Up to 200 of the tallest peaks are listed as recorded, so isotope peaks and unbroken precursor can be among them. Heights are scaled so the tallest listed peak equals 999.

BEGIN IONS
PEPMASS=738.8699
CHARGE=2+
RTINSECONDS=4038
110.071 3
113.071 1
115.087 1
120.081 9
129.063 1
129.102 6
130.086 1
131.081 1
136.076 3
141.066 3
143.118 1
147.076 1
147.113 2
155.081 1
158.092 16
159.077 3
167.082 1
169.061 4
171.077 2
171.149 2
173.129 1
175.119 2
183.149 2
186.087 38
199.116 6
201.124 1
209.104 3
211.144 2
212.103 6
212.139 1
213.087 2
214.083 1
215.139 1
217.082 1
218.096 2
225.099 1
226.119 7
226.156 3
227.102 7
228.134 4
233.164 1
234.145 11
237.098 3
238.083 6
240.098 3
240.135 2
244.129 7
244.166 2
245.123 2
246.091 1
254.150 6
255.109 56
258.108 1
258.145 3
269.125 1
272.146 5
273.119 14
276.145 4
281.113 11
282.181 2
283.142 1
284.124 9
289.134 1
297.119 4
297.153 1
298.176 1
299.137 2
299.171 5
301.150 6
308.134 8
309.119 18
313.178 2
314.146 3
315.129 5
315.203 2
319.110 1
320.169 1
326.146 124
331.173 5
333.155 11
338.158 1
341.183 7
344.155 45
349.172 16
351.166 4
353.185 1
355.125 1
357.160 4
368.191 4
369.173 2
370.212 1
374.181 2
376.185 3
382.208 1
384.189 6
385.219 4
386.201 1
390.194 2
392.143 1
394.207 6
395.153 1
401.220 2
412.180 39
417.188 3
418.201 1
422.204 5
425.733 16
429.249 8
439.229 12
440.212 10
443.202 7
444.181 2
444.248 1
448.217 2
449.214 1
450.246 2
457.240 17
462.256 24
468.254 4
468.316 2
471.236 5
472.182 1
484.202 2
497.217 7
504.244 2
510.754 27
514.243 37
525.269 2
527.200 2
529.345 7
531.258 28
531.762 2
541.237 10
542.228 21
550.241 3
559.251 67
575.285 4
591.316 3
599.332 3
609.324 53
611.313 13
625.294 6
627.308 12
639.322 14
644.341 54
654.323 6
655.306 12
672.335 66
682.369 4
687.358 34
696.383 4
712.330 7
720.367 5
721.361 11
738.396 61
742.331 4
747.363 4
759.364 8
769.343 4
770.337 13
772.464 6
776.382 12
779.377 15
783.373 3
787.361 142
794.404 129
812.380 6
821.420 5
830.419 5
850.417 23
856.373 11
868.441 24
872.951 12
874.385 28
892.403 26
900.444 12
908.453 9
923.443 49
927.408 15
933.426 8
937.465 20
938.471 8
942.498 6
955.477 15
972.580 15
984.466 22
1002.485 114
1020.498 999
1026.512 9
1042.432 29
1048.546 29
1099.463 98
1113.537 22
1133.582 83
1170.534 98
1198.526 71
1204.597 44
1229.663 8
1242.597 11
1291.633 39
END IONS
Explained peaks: y1 +K 147.113; y2 +S 234.145; y3 +D 349.172; y4 +I 462.256; y5 +F 609.324; y7 +GQ 794.404; y8 +E 923.443; y9 +P 1020.498; y9^2+ 510.754; y10 +I 1133.582; b2 +NA 186.087; b3 +S 273.119; b4 +A 344.155; b5 +I 457.240; y1-H2O 129.102; y1-NH3 130.086; y4-H2O 444.248; y5-H2O 591.316; y9-H2O 1002.485; b2-NH3 169.061; b3-H2O 255.109; b4-H2O 326.146; b5-H2O 439.229; b5-NH3 440.212; a2 158.092; a3 245.123; internal AS-CO 131.081; internal AS-H2O 141.066; internal AS 159.077; internal IP-CO 183.149; internal IP 211.144; internal PE 227.102; internal AIP 282.181; internal PEG 284.124; internal EGQ-H2O 297.119; internal EGQ 315.129; internal GQF 333.155; internal FID 376.185; internal PEGQ 412.180; internal QFID 504.244; internal PEGQF 559.251; internal PEGQFI 672.335; Imm-F 120.081
Best candidate: NASAIPEGQFIDSK [99%]
Elemental formula: C64H101N17O23
Cleavages seen: 11 of 13
Precursor neutral mass: 1475.725 Da
Cleavage: one end was not made by the enzyme
Order taken from the database: N1-A2, G8-Q9

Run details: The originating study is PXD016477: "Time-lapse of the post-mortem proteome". The sample was obtained from Mus musculus. The sample: strain: CBB6F1; material: mandible (dentary); genotype: wild type; treatment: post-mortem at 21 °C; time: 24 h post-mortem. Digestion: trypsin. Source instrument: Q Exactive.